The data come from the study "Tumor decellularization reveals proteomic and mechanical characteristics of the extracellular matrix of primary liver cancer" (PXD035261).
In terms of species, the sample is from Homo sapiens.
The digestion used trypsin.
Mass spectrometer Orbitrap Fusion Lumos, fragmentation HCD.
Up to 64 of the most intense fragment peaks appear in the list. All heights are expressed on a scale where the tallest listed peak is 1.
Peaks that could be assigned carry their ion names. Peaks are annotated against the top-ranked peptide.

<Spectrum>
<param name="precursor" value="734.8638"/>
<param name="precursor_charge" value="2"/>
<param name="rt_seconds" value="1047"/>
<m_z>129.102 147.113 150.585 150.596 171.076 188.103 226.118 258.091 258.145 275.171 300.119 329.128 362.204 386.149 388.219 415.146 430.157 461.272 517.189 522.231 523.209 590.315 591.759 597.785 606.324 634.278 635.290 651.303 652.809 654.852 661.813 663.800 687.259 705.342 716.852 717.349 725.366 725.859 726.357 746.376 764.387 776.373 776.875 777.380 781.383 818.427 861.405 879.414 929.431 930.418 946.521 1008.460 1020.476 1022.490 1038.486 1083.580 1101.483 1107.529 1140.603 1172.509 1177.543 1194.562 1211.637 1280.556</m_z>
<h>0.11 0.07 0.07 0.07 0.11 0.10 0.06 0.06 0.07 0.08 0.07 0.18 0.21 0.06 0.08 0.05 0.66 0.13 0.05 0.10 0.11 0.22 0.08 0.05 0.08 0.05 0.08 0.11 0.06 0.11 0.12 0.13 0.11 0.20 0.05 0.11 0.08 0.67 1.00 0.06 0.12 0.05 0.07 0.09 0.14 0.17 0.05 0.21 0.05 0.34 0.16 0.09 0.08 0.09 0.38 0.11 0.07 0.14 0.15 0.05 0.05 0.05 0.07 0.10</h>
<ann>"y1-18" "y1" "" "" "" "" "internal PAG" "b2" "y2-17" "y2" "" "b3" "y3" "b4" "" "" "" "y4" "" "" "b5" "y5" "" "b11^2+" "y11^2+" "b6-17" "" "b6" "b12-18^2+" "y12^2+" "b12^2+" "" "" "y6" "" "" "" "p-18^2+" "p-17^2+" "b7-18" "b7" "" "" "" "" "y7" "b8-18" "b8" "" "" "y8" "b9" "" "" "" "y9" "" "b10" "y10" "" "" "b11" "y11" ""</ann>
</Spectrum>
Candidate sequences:
1) C(+57.02)PAGHKLN(+0.98)EVSQK	confident
Mods: carbamidomethylation on C1 and deamidation on N8; Precursor mass error: -0.7 ppm; Intensity explained: 60%; Cleavages seen: 12 of 12; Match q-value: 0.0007; Protein: Fibrillin-1 (FBN1, P35555); Taxon: Homo sapiens; Precursor neutral mass: 1467.713 Da; Order not shown by the fragments: none